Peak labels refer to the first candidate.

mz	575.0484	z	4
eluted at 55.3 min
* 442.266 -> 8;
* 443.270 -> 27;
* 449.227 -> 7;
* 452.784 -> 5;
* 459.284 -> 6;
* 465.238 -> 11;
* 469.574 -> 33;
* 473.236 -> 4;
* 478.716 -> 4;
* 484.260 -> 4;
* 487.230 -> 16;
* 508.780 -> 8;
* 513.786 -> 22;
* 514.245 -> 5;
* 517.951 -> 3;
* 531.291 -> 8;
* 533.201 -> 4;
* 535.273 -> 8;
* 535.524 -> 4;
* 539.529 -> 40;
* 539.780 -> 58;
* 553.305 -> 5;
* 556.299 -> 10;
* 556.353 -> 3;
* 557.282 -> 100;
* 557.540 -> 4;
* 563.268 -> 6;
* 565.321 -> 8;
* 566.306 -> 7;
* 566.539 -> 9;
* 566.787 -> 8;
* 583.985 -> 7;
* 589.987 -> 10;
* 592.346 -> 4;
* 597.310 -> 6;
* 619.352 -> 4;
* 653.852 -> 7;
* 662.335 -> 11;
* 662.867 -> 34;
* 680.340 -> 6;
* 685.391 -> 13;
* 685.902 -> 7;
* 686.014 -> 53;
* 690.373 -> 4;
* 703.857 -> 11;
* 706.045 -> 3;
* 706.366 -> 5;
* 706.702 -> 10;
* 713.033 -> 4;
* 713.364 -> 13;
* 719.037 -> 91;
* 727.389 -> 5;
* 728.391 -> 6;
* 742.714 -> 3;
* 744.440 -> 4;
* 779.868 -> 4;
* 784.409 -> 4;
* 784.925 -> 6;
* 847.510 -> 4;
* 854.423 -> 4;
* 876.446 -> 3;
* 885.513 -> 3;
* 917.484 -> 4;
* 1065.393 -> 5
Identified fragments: 449.227 is y7^2 | 478.716 is b9-17^2 | 487.230 is b9^2 | 539.529 is y18^4 | 539.780 is y18^4 isotope | 565.321 is b6-18 | 566.306 is b6-17 | 619.352 is y10^2 | 662.335 is y16^3 | 662.867 is y11^2 | 686.014 is y17^3 | 719.037 is y18^3 | 727.389 is y12^2 | 742.714 is y19^3 | 784.409 is y13^2
Best match: AAVARNM[Oxidation]NESLKVPEFRVSY
Match probability: 0.99
Modified residues: oxidation on M7
Precursor error: +0.5 ppm
Share of listed intensity explained: 43%
Backbone bonds with an ion: 9 of 19
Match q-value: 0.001
Protein: Dihydrolipoamide acetyltransferase component of pyruvate dehydrogenase complex (CHLRE_03g158900v5, A0A2K3DW88)
Protein positions: 281-300
Organism: Chlamydomonas reinhardtii
Cleavage: one end was not made by the enzyme
Stretches of unproven order: R5-M7, L11-V13, P14-Y20

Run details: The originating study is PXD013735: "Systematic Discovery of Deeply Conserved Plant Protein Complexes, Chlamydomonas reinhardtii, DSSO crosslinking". Organism: Chlamydomonas reinhardtii. Sample details: run type: fraction series; strain: UTEX 90; material: whole-cell native extract; treatment: DSSO crosslinking (0.5 mM, 1 hour); extract: size exclusion chromatography fraction of native extract; fraction: SEC fraction 16. Proteolysis was carried out with chymotrypsin. Run on Orbitrap Fusion Lumos, fragmented with CID.